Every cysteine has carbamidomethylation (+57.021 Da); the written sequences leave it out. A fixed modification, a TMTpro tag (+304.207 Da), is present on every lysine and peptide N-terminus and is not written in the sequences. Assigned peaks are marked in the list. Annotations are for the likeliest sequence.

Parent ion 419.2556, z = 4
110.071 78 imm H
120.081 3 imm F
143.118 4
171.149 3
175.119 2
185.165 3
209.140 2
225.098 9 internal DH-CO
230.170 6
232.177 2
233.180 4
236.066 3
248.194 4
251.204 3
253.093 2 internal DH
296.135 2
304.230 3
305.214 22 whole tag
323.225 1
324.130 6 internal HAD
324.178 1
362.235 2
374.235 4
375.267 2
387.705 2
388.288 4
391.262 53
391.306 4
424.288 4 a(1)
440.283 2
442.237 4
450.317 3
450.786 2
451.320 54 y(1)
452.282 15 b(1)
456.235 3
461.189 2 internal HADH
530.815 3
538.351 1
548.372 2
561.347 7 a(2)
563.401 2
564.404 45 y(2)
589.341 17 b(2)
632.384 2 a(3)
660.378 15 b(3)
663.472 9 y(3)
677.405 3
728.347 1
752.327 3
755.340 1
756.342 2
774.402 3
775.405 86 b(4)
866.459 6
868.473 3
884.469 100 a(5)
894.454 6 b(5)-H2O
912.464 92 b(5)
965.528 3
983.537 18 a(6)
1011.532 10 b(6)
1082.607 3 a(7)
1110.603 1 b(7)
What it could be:
1. FHADHVVLK | 0.99
Mods: only the fixed ones; Molecular formula: C66[13C]14H126N16[15N]4O18; Mass error: +1.4 ppm; Bonds covered: 8 of 8; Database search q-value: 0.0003; From protein: Alpha-catulin (Ctnnal1, D4A739); Species: Rattus norvegicus; Measured neutral mass: 1672.993 Da

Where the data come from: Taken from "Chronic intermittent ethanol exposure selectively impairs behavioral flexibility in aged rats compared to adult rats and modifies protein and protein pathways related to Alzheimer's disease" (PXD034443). This sample is of Rattus norvegicus origin. Recorded for this sample: material: hippocampus; time: aged (70 weeks old at start); tmt mix: ethanol gavage and water gavage rats; fraction: 10. The peptides come from proteins digested with trypsin. For these measurements the instrument was Q Exactive HF.